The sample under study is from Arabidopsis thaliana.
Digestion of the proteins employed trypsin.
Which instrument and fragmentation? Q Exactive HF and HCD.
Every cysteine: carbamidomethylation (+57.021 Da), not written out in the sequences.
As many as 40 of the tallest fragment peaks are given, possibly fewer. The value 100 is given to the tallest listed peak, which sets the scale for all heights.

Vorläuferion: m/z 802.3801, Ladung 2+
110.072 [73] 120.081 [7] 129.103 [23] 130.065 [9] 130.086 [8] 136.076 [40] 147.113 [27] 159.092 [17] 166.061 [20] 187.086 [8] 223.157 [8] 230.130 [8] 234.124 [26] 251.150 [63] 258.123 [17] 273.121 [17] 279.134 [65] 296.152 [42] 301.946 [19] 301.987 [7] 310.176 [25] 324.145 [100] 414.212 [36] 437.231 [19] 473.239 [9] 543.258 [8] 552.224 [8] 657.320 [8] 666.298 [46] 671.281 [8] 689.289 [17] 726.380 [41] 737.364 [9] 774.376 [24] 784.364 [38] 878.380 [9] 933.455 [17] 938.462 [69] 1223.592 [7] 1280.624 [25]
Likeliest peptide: HWINDPN(deam)GPVYYK (confident, 99%)
Precursor mass error: -0.7 ppm
Bond coverage: 7 of 12
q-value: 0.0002
Protein: Beta-fructofuranosidase, insoluble isoenzyme CWINV4 (CWINV4, Q8W413)
Explained peaks:
- 324.15: b2
- 110.07: imm. H
- 938.46: y8
- 666.30: b5
- 296.15: a2
- 726.38: y6
- 136.08: imm. Y
- 414.21: int WIN
- 147.11: y1
- 310.18: y2
- 1280.62: y11
- 129.10: y1-H2O
- 437.23: b3
- 159.09: imm. W
- 473.24: y3
- 878.38: b7
- 130.09: y1-NH3